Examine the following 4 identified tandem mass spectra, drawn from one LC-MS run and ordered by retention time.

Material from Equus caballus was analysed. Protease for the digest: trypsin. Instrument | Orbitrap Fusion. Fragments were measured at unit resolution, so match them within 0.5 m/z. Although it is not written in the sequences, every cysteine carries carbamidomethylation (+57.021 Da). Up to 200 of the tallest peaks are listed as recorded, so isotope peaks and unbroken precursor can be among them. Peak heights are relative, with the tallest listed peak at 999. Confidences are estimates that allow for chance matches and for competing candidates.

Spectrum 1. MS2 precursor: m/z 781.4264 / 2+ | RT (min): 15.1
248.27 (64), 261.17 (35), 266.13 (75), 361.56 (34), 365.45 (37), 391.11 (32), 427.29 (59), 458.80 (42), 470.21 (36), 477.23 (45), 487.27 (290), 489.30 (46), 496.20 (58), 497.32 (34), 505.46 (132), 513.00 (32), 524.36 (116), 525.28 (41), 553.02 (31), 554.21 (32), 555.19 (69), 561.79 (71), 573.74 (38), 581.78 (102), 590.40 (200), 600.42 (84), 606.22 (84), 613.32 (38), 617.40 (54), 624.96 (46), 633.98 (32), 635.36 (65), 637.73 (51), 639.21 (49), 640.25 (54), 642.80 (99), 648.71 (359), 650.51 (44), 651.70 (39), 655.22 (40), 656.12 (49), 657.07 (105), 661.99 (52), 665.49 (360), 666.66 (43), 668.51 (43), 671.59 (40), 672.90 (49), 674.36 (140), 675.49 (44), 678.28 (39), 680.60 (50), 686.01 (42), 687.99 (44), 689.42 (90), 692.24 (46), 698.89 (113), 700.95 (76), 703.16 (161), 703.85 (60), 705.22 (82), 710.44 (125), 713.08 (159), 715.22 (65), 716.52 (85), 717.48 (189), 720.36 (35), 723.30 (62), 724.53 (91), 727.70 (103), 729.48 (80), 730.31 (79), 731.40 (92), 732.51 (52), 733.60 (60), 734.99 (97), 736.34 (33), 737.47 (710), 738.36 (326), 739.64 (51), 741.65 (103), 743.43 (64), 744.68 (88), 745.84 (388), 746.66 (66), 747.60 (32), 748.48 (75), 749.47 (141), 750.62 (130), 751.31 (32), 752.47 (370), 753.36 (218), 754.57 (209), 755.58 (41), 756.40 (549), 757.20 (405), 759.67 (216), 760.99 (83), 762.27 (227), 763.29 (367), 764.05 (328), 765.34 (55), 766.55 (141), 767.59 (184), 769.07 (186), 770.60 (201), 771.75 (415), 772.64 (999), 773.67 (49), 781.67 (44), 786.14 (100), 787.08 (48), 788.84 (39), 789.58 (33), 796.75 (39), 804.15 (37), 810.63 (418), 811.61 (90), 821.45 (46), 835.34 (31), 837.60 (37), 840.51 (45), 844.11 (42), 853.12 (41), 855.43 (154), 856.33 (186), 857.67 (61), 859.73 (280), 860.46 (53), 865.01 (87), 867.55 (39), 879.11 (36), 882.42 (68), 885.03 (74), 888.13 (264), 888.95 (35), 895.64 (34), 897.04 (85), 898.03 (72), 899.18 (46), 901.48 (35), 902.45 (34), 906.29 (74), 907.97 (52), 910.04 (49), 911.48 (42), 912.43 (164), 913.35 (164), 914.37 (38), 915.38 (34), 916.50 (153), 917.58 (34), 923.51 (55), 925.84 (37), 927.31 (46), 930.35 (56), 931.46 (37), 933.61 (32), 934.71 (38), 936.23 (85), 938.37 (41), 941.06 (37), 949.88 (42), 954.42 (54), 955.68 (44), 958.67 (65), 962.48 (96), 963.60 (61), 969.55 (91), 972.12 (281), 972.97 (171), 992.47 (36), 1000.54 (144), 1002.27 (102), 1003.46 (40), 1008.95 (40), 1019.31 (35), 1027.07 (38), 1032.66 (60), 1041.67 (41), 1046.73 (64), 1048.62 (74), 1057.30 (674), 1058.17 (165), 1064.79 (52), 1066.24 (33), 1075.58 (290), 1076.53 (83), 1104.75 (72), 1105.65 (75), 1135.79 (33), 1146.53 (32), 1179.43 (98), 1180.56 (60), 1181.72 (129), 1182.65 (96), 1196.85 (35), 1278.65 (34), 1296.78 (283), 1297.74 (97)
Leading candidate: HKDGSNLPILPSQR
P(correct): 0.90
Fragment ions: b2-H2O at 248.27; y4 at 487.27; y5 at 600.42; y13²⁺ at 713.08; b7 at 752.47; b7 M+1 at 753.36; parent-H2O²⁺ at 772.64; y7 at 810.63; y7 M+1 at 811.61; b9 at 962.48; b9 M+1 at 963.60; b10 at 1075.58; b10 M+1 at 1076.53; y11 at 1181.72; y11 M+1 at 1182.65; y12 at 1296.78; y12 M+1 at 1297.74

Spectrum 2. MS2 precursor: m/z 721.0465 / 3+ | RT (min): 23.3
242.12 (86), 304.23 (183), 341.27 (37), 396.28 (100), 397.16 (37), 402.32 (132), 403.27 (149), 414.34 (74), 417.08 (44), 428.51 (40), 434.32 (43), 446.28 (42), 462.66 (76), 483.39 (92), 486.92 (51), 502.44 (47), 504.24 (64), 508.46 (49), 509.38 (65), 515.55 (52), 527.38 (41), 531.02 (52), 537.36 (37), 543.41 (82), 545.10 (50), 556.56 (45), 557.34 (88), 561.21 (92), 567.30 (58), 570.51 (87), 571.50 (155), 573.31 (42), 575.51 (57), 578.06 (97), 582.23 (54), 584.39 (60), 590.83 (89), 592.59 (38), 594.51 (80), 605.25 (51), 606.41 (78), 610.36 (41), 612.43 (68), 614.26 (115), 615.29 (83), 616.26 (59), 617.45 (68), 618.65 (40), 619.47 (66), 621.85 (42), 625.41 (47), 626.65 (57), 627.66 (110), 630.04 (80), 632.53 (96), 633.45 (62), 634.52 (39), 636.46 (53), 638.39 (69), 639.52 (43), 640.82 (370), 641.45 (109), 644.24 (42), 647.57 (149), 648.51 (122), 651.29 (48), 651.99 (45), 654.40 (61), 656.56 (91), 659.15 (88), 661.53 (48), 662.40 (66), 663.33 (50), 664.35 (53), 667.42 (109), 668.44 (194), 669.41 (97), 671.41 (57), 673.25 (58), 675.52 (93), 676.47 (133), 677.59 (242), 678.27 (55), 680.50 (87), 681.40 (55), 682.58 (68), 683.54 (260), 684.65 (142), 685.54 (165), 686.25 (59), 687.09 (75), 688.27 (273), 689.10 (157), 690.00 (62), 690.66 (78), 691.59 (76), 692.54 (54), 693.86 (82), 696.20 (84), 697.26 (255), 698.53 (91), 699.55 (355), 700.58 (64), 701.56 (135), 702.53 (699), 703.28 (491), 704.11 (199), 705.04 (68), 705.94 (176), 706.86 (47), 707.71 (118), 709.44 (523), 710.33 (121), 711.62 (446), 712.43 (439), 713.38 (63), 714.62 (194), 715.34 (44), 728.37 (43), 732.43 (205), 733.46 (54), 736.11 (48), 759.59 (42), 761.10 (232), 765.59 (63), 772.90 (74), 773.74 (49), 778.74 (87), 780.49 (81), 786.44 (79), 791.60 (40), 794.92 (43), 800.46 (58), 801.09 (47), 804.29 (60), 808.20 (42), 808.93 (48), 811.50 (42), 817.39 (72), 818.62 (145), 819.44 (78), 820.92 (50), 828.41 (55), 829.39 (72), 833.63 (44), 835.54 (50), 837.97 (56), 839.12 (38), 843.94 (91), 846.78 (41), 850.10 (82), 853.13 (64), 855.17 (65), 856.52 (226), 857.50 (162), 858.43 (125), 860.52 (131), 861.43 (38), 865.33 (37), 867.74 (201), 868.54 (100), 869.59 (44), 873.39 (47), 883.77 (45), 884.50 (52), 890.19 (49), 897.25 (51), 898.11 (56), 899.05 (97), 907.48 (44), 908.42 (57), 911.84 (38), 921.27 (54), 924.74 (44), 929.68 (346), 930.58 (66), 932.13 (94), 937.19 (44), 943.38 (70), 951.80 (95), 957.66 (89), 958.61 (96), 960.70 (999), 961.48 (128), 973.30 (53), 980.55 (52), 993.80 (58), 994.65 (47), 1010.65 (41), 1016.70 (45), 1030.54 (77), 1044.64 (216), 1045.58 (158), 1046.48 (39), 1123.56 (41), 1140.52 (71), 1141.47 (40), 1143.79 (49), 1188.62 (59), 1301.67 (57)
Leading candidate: LQGQVDKQYAGLKDLAEER
P(correct): 0.99
Fragment ions: b2 at 242.12; y2 at 304.23; y4 at 504.24; y17³⁺ at 640.82; b6 at 641.45; y12²⁺ at 697.26; y6 at 732.43; y6 M+1 at 733.46; y13²⁺ at 761.10; y14²⁺ at 818.62; y7 at 860.52; y7 M+1 at 861.43; b17²⁺ at 929.68; y16²⁺ at 932.13; y17²⁺ at 960.70; y9 at 1030.54; b11 at 1188.62; b12 at 1301.67

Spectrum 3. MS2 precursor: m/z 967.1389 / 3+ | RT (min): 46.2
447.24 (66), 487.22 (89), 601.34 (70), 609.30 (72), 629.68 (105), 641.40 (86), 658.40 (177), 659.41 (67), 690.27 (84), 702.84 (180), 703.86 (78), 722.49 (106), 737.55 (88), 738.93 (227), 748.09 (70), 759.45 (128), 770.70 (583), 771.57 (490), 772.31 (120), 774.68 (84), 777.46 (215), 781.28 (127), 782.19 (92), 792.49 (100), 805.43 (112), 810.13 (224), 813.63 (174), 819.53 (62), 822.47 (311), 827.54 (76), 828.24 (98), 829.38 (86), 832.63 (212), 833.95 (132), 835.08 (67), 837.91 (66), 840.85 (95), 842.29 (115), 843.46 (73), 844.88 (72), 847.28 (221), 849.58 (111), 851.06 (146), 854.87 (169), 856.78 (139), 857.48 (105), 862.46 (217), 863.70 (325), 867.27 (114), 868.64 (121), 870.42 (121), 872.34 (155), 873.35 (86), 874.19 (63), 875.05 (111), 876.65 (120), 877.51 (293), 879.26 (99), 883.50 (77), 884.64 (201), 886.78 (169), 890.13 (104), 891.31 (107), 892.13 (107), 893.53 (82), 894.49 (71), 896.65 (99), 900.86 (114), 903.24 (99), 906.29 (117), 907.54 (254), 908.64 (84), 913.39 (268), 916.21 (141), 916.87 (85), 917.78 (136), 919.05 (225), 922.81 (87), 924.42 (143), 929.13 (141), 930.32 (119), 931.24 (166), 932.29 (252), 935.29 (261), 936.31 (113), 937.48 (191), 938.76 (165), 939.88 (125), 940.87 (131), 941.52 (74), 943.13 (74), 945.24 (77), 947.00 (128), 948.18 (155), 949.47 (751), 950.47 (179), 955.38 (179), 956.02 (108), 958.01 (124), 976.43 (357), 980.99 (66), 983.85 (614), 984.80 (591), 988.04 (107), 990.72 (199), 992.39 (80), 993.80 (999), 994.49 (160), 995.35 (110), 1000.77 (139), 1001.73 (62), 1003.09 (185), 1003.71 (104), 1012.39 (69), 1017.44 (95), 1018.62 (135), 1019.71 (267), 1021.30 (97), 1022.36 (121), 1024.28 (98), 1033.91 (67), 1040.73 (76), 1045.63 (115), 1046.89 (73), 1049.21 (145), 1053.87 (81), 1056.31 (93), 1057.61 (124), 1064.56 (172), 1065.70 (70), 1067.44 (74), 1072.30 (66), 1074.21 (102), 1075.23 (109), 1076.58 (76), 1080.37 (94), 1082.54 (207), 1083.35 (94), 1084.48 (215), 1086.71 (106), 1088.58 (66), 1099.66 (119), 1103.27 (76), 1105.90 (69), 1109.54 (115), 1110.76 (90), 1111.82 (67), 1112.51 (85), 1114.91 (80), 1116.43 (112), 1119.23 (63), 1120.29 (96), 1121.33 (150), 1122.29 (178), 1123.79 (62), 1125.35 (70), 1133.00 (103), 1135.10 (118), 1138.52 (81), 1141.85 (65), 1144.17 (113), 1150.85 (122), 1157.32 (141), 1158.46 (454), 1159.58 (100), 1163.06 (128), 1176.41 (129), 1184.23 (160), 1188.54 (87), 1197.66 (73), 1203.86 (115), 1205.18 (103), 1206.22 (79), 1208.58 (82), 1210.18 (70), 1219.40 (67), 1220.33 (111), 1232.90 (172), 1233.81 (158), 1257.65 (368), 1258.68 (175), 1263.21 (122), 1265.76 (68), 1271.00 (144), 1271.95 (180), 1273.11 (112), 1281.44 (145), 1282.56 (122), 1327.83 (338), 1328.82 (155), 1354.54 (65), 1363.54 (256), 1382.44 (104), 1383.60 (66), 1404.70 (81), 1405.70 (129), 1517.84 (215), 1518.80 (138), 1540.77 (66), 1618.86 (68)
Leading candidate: [Gln->pyro-Glu]-QVVSNLQDKYVFITGCDSGFGNQLAR
P(correct): 0.99
Fragment ions: y4 at 487.22; y5 at 601.34; y6 at 658.40; y6 M+1 at 659.41; b13²⁺ or y20³⁺ at 759.45; y7 at 805.43; b14²⁺ at 810.13; y8 at 862.46; b8 at 867.27; y9 at 949.47; y9 M+1 at 950.47; b17²⁺ at 976.43; b18²⁺ at 1019.71; y10 at 1064.56; y10 M+1 at 1065.70; y20²⁺ at 1138.52; b10 at 1158.46; b10 M+1 at 1159.58; b11 at 1257.65; b11 M+1 at 1258.68; y12 at 1281.44; y12 M+1 at 1282.56; b24²⁺ at 1327.83; b12 at 1404.70; b13 at 1517.84; b13 M+1 at 1518.80; b14 at 1618.86

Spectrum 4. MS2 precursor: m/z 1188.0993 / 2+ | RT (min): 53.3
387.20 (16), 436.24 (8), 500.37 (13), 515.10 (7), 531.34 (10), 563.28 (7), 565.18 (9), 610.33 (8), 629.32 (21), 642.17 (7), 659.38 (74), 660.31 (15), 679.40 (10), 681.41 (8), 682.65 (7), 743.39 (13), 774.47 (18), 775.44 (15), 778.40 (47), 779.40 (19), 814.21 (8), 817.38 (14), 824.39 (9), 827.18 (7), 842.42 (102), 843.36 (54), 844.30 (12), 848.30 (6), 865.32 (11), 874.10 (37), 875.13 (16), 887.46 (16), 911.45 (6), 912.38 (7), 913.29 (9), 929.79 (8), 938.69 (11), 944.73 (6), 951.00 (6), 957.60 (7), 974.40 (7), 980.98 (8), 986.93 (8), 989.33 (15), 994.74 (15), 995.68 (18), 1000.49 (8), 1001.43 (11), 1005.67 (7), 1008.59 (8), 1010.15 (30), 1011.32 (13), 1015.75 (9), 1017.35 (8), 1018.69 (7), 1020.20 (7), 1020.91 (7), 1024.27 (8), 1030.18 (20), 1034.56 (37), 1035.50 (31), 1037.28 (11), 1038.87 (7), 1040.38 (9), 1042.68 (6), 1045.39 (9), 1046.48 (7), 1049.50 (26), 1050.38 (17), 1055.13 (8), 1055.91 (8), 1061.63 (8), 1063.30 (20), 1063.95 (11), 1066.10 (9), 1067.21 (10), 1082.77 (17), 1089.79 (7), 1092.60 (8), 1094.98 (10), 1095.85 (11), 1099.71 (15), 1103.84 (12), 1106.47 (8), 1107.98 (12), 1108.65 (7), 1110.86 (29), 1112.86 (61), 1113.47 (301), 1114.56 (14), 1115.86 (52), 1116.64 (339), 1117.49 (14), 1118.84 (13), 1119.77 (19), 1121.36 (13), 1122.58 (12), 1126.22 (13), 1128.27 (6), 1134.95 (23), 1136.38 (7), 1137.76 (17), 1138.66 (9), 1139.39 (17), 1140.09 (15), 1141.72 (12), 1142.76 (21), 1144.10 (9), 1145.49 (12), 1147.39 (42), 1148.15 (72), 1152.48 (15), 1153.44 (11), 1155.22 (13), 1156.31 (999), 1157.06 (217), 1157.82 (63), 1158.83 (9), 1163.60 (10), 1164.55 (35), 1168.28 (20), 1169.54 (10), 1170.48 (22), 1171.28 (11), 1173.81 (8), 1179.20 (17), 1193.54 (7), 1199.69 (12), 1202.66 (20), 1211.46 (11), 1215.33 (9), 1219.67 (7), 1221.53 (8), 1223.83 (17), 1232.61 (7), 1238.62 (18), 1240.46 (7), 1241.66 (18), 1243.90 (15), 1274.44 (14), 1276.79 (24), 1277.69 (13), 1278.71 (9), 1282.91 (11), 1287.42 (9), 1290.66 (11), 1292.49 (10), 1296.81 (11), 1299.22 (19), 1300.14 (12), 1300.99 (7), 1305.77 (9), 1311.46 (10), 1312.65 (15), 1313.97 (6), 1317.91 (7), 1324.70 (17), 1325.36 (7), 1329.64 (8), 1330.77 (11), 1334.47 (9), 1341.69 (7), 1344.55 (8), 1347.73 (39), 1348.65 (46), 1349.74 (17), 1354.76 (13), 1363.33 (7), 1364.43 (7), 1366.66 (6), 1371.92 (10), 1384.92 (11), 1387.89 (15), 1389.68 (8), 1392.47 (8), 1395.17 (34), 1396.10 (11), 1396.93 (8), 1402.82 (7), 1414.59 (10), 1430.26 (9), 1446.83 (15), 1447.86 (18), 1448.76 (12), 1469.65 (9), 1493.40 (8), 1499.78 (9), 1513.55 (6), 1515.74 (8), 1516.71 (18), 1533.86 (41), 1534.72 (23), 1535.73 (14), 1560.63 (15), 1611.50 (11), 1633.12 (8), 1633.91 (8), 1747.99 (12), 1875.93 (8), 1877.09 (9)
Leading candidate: [Gln->pyro-Glu]-QM[Oxidation]QLENVSVALEFLDRENIK
P(correct): 0.90
Fragment ions: b5 at 629.32; y5 at 659.38; y5 M+1 at 660.31; b7 at 842.42; b7 M+1 at 843.36; y15²⁺ at 874.10; y8 at 1034.56; y10 at 1276.79; y10 M+1 at 1277.69; y11 at 1347.73; y13 at 1533.86; y13 M+1 at 1534.72